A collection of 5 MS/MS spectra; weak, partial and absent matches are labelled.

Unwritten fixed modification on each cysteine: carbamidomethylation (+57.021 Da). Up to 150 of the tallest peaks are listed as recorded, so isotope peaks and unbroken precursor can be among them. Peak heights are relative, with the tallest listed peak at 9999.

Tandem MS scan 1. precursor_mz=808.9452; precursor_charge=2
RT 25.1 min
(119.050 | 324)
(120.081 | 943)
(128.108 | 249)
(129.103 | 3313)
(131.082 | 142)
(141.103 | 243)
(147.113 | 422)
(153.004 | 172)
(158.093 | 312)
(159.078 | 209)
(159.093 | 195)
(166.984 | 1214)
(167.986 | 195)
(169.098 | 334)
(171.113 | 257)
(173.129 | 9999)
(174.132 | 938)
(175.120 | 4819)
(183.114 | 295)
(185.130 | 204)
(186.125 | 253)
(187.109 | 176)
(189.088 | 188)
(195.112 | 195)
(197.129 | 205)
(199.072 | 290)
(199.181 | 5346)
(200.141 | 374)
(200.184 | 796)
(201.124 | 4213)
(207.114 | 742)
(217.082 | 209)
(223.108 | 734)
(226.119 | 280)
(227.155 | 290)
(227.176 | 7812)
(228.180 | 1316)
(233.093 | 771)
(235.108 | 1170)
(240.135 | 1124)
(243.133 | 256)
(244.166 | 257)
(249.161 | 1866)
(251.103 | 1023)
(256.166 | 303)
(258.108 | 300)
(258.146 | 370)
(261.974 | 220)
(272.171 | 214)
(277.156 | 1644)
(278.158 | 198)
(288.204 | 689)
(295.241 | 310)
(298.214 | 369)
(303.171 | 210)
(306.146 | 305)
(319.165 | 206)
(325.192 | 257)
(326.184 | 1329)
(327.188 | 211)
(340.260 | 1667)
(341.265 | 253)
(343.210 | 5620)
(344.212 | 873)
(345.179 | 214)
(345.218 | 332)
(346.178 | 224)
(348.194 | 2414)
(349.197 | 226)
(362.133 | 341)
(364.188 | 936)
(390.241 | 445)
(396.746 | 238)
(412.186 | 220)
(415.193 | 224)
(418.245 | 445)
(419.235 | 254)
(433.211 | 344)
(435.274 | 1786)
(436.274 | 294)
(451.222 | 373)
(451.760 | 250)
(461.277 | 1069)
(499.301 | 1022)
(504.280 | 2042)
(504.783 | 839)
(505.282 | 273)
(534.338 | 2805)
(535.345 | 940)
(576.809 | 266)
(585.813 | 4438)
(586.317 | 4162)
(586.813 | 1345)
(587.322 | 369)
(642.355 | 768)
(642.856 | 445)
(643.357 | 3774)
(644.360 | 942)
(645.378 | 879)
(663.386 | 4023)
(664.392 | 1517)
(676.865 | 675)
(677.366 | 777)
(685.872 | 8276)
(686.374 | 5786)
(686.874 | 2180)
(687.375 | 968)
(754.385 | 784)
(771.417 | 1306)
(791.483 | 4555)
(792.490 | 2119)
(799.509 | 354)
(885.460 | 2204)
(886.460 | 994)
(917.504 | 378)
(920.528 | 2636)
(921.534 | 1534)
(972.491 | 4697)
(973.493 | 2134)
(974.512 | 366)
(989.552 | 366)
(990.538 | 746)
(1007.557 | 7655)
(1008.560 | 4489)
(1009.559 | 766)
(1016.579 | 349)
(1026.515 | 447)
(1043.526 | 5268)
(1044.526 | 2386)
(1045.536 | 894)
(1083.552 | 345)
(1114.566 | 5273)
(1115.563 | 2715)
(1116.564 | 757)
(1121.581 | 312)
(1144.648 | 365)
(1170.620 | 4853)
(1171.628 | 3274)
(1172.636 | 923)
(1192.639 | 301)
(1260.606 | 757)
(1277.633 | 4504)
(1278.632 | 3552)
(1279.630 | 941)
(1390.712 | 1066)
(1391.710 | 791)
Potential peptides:
* LLIYAASNQGSGVPAR (confident, 99%)
PTMs: none; Measured neutral mass: 1615.876 Da
Annotation: 158.093 y(1)-NH3+ | 175.120 y(1)+ | 199.181 a(2)+ | 200.184 a(2)+ M+1 | 227.176 b(2)+ | 228.180 b(2)+ M+1 | 306.146 internal-YAA | 326.184 y(3)-NH3+ | 327.188 y(3)-NH3+ M+1 | 340.260 b(3)+ | 341.265 b(3)+ M+1 | 343.210 y(3)+ | 344.212 y(3)+ M+1 | 345.218 y(3)+ M+2 | 348.194 internal-IYA | 349.197 internal-IYA M+1 | 390.241 internal-LIY | 461.277 internal-LIYA | 499.301 y(5)+ | 643.357 y(7)+ | 644.360 y(7)+ M+1 | 754.385 y(8)-NH3+ | 771.417 y(8)+ | 885.460 y(9)+ | 886.460 y(9)+ M+1 | 972.491 y(10)+ | 973.493 y(10)+ M+1 | 1043.526 y(11)+ | 1044.526 y(11)+ M+1 | 1045.536 y(11)+ M+2 | 1114.566 y(12)+ | 1115.563 y(12)+ M+1 | 1116.564 y(12)+ M+2 | 1260.606 y(13)-NH3+ | 1277.633 y(13)+ | 1278.632 y(13)+ M+1 | 1279.630 y(13)+ M+2 | 1390.712 y(14)+ | 1391.710 y(14)+ M+1

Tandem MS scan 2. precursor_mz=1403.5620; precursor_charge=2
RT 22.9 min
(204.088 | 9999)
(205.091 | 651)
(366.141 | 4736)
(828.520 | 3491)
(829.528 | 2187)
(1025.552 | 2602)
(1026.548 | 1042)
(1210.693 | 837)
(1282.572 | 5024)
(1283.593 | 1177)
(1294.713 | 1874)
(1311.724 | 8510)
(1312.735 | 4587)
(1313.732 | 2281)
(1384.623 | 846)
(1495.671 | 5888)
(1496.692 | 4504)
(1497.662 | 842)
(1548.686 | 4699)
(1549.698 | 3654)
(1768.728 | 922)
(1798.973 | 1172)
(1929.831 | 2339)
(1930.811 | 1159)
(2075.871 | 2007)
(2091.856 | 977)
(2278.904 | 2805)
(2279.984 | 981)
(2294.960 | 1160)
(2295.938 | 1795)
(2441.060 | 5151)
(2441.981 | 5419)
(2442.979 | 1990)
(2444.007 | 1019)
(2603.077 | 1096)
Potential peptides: no reliable match
Measured neutral mass: 2805.109 Da

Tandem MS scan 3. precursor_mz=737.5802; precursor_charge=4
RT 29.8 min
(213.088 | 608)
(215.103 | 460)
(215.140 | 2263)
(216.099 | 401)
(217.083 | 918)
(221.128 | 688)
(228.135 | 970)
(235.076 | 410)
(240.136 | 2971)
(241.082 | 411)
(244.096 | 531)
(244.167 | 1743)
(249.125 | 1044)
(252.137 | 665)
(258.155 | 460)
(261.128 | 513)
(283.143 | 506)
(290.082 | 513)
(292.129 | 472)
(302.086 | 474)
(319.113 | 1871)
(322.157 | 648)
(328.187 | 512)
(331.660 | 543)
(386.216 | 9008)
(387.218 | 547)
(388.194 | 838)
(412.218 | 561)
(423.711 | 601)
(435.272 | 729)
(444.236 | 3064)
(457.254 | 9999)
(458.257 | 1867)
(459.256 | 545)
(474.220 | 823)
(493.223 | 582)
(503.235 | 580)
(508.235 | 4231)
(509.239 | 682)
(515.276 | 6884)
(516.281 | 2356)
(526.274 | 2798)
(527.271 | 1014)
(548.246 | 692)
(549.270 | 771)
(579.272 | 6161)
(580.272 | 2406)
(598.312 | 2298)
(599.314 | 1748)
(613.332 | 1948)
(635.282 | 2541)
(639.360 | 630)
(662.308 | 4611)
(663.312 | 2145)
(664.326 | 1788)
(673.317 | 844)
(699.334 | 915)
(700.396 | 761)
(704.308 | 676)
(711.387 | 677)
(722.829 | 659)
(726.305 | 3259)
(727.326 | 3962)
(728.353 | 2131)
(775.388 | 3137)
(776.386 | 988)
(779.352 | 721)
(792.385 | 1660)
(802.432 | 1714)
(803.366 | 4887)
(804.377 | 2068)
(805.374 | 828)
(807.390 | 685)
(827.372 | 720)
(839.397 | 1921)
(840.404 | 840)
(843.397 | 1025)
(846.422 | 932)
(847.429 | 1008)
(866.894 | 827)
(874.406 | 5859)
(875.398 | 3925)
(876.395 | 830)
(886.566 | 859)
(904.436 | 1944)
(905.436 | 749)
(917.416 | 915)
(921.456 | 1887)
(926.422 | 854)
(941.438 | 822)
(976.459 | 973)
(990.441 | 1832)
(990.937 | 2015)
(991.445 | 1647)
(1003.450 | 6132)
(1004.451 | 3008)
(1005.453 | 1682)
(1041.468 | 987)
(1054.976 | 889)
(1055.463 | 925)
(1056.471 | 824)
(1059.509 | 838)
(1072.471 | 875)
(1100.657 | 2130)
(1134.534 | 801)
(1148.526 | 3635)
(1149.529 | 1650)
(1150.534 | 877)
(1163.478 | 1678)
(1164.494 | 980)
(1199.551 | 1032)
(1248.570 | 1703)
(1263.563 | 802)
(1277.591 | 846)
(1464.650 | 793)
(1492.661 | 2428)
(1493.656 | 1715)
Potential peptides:
* FEDRSPAAECLSEKETEELM[Oxidation]AWM[Oxidation]R (confident, 99%)
PTMs: oxidation on M20 and oxidation on M23; Measured neutral mass: 2946.292 Da
Annotation: 240.136 internal-PAA | 249.125 a(2)+ | 258.155 y(2)-CH4SO+ | 322.157 y(2)+ | 444.236 y(3)-CH4SO+ | 474.220 internal-SEKE | 493.223 b(9)-H2O++ | 508.235 y(3)+ | 509.239 y(3)+ M+1 | 515.276 y(4)-CH4SO+ | 516.281 y(4)-CH4SO+ M+1 | 548.246 b(4)+ | 579.272 y(4)+ | 580.272 y(4)+ M+1 | 635.282 b(5)+ | 662.308 y(5)-CH4SO+ | 663.312 y(5)-CH4SO+ M+1 | 726.305 y(5)+ | 803.366 b(7)+ | 804.377 b(7)+ M+1 | 805.374 b(7)+ M+2 | 827.372 y(13)-H2O++ | 839.397 y(6)+ | 840.404 y(6)+ M+1 | 866.894 b(15)-NH3++ | 874.406 b(8)+ | 875.398 b(15)++ | 904.436 y(7)-CH4SO+ | 905.436 y(7)-CH4SO+ M+1 | 917.416 b(16)-NH3++ | 990.441 b(17)++ | 990.937 b(17)++ M+1 | 991.445 b(17)++ M+2 | 1003.450 b(9)+ | 1004.451 b(9)+ M+1 | 1005.453 b(9)+ M+2 | 1054.976 b(18)++ | 1134.534 y(9)-CH4SO+ | 1148.526 y(19)-NH3++ | 1163.478 b(10)+ | 1263.563 y(10)-CH4SO+ | 1464.650 a(13)+ | 1492.661 b(13)+ | 1493.656 b(13)+ M+1

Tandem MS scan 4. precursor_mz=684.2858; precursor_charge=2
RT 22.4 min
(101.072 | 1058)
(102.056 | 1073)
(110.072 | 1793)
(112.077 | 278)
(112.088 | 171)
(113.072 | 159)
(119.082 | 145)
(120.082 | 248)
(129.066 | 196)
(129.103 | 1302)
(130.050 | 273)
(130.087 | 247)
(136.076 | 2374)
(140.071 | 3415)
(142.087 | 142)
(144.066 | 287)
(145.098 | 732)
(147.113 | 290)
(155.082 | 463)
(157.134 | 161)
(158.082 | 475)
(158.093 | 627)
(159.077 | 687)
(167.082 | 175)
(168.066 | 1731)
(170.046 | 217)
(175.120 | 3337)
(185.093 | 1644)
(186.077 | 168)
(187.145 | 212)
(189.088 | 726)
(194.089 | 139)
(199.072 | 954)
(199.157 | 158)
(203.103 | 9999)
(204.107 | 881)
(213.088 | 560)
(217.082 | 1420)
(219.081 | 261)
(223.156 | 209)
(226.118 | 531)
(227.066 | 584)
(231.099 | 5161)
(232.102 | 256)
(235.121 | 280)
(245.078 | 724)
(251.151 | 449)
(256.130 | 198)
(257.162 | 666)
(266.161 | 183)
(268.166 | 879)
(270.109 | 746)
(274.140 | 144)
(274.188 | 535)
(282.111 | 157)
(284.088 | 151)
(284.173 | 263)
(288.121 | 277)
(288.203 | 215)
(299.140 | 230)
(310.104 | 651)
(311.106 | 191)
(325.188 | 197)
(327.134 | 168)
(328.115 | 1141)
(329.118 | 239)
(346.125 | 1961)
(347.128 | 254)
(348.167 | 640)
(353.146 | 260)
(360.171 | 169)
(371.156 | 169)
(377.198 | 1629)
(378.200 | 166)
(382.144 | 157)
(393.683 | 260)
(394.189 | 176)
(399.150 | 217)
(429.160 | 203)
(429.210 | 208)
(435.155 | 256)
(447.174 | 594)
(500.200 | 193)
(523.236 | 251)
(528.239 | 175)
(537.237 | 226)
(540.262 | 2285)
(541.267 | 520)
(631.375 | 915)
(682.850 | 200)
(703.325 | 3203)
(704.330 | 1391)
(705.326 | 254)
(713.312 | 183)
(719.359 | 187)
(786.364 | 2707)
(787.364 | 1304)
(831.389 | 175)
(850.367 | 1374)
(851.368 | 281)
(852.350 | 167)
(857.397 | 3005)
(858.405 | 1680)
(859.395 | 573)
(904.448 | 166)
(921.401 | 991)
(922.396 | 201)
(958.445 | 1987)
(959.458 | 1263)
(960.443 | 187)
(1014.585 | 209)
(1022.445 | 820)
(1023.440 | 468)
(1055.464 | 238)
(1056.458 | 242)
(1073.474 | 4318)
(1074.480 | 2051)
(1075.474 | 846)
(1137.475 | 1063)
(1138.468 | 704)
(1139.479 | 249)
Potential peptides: none found
Measured neutral mass: 1366.557 Da

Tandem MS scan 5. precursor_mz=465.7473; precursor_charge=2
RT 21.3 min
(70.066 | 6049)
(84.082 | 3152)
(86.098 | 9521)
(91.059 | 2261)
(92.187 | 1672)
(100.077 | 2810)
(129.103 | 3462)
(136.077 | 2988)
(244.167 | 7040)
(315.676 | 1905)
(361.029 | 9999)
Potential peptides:
* VSNEEKPK (possible, 60%)
Measured neutral mass: 929.480 Da
Annotation: 70.066 imm P | 84.082 imm K-NH3 | 129.103 y(1)-H2O+ | 244.167 y(2)+ | 315.676 y(5)++

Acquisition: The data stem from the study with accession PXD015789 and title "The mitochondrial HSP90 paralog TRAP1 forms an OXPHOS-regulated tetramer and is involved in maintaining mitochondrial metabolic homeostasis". The sample was taken from Homo sapiens. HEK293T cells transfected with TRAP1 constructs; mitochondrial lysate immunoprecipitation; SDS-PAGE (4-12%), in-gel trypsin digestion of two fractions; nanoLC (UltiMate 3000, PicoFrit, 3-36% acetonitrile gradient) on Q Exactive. Experimental condition: strain: HEK293T; material: mitochondrial lysate pull-down; treatment: bait: TRAP1 ΔStrap (hyperactive ATPase). Proteolysis: trypsin. For these measurements the instrument was Q Exactive and fragmentation was done by HCD.